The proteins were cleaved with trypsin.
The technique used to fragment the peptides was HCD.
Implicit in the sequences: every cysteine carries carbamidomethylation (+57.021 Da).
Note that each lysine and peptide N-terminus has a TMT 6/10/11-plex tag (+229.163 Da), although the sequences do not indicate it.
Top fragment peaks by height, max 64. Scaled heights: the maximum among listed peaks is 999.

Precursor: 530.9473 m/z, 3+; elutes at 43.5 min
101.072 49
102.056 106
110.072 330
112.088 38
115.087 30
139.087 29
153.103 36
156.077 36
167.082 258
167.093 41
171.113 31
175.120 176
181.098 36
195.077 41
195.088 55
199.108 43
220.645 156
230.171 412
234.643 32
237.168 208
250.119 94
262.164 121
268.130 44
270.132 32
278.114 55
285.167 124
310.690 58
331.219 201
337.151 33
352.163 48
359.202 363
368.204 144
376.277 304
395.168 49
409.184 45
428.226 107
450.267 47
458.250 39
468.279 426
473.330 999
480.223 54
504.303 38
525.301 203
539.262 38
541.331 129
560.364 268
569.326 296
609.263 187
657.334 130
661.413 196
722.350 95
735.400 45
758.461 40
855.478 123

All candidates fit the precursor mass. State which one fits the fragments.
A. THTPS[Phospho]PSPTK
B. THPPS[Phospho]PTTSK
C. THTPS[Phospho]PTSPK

C; THTPS[Phospho]PTSPK.

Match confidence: 99%
Ions assigned: 110.07 is imm. H; 171.11 is internal-TP-28; 181.10 is internal-TP-18; 199.11 is internal-TP; 230.17 is cleaved tag; 234.64 is b2^2; 237.17 is y2^2; 285.17 is b3^2; 331.22 is b1; 368.20 is b5-98^2; 376.28 is y1; 450.27 is b2-18; 468.28 is b2; 473.33 is y2; 541.33 is a3; 560.36 is y3; 569.33 is b3; 661.41 is y4; 735.40 is b5-98; 758.46 is y5